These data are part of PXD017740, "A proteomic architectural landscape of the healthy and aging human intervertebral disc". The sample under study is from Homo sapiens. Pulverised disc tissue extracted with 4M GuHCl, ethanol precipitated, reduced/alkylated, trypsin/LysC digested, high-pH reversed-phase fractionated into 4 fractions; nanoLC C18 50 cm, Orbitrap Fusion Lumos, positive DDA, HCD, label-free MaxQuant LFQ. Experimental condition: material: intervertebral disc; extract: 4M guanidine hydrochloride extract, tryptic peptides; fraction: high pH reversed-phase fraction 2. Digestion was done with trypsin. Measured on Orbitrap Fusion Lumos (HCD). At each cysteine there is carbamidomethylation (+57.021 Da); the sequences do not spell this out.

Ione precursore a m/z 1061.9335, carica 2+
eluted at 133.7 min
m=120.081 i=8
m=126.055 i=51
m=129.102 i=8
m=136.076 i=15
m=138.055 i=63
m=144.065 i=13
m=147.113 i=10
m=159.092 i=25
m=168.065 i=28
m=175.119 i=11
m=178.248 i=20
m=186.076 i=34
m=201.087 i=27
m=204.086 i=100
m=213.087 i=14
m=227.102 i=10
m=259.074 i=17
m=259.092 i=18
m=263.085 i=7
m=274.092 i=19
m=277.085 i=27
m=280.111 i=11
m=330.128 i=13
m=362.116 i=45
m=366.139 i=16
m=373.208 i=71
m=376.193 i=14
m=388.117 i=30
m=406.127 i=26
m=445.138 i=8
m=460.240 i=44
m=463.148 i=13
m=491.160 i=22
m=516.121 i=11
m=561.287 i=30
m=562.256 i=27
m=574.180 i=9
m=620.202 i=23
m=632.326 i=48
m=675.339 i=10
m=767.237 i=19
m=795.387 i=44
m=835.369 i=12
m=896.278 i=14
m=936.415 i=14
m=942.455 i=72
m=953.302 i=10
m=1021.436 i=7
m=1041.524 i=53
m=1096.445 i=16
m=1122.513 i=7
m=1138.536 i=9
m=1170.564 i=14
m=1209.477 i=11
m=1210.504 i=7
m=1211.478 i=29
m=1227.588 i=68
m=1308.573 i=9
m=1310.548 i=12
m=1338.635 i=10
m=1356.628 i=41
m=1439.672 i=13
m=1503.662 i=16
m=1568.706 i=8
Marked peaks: {"175.119": "y1 +R", "376.193": "y4 +GSG", "562.256": "y6 +GE", "675.339": "y7 +L", "835.369": "y8 +C", "936.415": "y9 +T", "1096.445": "y10 +C", "1211.478": "y11 +D", "1310.548": "y12 +V", "136.076": "imm(Y)", "159.092": "imm(W)"}
Peptide call: YQGWMM[+15.9949]VDCTCLGEGSGR - likely, 65% / YQGWM[+15.9949]MVDCTCLGEGSGR - long shot, 25%
These differ only in where the modification sits.
From protein: Fibronectin (FN1, P02751); Position in protein: 205-222; Taxon: Homo sapiens; Precursor neutral mass: 2121.852 Da